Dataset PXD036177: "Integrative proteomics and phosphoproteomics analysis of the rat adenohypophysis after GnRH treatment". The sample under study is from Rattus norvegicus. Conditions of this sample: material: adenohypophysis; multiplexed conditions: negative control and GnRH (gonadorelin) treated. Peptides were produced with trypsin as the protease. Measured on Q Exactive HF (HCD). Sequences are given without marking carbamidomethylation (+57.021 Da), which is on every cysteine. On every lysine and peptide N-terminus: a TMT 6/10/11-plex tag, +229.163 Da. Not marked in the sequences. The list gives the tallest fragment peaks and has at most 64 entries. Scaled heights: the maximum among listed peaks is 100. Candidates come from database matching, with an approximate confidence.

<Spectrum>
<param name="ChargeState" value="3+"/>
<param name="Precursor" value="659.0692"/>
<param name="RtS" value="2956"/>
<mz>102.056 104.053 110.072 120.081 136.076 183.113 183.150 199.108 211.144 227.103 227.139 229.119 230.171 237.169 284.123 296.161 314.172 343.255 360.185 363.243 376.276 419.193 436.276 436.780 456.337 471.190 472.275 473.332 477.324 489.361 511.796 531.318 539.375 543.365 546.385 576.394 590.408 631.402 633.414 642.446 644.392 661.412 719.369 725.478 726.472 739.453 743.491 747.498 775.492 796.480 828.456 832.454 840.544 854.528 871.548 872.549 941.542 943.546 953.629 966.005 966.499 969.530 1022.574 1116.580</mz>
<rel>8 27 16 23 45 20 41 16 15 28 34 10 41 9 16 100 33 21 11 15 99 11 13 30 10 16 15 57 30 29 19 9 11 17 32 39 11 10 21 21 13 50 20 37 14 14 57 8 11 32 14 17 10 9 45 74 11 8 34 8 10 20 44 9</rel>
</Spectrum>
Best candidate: LLSVTPIPEGYSIK
Match probability: 99%
Chemical formula: C87[13C]8H157N17[15N]2O25
Precursor mass error: +2.6 ppm
Cleavages seen: 12 of 13
Order taken from the database: P8-E9
Peak annotations: 376.276 -> y1, 489.361 -> y2, 576.394 -> y3, 739.453 -> y4, 796.480 -> y5, 1022.574 -> y7, 511.796 -> y7++, 343.255 -> b1, 456.337 -> b2, 543.365 -> b3, 642.446 -> b4, 743.491 -> b5, 840.544 -> b6, 953.629 -> b7, 725.478 -> b5-H2O, 284.123 -> int(PEG), 102.056 -> immonium E, 136.076 -> immonium Y, 230.171 -> tag ion